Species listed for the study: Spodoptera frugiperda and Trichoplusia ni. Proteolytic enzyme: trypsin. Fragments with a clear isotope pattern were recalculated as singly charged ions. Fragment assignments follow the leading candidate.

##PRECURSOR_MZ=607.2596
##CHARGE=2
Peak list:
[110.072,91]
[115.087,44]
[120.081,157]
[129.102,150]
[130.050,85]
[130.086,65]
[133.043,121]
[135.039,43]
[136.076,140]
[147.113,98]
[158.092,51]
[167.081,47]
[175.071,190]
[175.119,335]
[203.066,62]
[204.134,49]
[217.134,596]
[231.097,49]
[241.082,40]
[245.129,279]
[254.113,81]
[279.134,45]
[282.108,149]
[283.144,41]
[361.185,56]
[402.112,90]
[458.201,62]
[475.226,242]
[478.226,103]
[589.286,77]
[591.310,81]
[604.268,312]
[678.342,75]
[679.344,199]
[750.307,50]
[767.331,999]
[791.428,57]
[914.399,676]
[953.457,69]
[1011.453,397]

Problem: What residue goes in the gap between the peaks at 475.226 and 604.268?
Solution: The gap comes to 129.042. The residue that fits is glutamate (E), residue mass 129.043.

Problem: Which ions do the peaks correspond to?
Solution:
- 175.119: y1
- 361.185: y3
- 475.226: y4
- 604.268: y5
- 767.331: y6
- 914.399: y7
- 1011.453: y8
- 203.066: b2
- 158.092: y1-NH3
- 458.201: y4-NH3
- 750.307: y6-NH3
- 282.108: b3-H2O
- 175.071: a2
- 217.134: int(PF-CO)
- 245.129: int(PF)
- 120.081: Imm-F
- 136.076: Imm-Y

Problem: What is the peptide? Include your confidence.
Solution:
* DSPFYENGER [99%]

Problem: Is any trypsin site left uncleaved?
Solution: Missed cleavages: none.

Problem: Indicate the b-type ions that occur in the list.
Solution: b2.

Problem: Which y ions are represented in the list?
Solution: y1, y3, y4, y5, y6, y7 and y8.